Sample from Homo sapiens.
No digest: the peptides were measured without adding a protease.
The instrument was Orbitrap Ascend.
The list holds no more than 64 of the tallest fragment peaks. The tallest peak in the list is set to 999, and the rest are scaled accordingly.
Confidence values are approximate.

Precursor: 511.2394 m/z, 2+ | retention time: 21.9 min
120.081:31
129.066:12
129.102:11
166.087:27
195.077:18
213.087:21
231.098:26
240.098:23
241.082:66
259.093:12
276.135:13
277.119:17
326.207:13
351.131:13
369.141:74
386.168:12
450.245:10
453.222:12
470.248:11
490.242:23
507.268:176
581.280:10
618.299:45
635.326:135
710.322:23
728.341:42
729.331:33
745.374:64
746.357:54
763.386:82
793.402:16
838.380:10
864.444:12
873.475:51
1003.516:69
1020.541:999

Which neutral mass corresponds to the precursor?
1020.464 Da = 2 × (m/z − 1.00728).

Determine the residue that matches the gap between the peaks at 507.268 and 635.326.
The gap is 128.058, which matches glutamine (Q), residue mass 128.059.

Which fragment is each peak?
507.268: y4; 635.326: y5; 763.386: y6; 369.141: b3-H2O; 241.082: b2-H2O; 746.357: y6-NH3; 618.299: y5-NH3; 120.081: F immonium; 166.087: y1; 231.098: a2; 710.322: b6-H2O; 490.242: y4-NH3; 277.119: y2-NH3; 276.135: y2-H2O; 386.168: EQQ internal; 259.093: b2; 470.248: QQGR internal; 838.380: b7-H2O; 450.245: y3

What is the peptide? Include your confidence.
EEQQGRQF, very high, 99%

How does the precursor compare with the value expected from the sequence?
Since the calculated m/z is 511.2385, the error works out to +1.7 ppm.